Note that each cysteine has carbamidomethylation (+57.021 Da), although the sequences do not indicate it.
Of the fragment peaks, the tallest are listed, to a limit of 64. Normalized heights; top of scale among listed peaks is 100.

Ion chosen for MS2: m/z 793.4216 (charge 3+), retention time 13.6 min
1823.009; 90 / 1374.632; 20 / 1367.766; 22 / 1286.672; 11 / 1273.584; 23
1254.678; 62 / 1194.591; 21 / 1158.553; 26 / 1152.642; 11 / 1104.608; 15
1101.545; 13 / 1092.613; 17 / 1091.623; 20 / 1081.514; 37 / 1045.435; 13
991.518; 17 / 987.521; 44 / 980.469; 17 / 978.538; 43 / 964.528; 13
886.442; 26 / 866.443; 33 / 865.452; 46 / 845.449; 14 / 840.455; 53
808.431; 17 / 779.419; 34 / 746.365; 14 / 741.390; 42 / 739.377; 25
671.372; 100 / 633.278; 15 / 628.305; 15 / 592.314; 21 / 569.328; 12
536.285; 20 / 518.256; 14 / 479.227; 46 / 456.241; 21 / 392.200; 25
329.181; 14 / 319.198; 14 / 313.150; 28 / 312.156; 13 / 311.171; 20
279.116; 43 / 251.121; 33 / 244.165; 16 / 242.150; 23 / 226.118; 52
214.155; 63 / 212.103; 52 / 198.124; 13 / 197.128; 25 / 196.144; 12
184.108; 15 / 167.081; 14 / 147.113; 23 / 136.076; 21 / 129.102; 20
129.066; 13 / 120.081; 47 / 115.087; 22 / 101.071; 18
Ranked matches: {"ERNDLIVFLADQNAPYFKPK": 0.90}
Elemental formula: C110H168N28O31 | Theoretical neutral mass: 2377.2430 Da | Bonds covered: 8 of 19 | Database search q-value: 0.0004 | Observed mass: 2377.243 Da | Stretches of unproven order: E1-L5, L9-D11, N13-K18
Identified fragments: imm. Q = 101.071 | imm. F = 120.081 | y1-H2O = 129.102 | imm. Y = 136.076 | y1 = 147.113 | y2 = 244.165 | b5 = 628.305 | b6 = 741.390 | b7 = 840.455 | y8 = 964.528 | b8 = 987.521 | b11 = 1286.672

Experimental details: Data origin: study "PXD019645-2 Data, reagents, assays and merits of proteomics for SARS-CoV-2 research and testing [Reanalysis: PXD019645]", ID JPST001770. Enzymatic digestion was performed using trypsin. Instrument used: Orbitrap Fusion Lumos.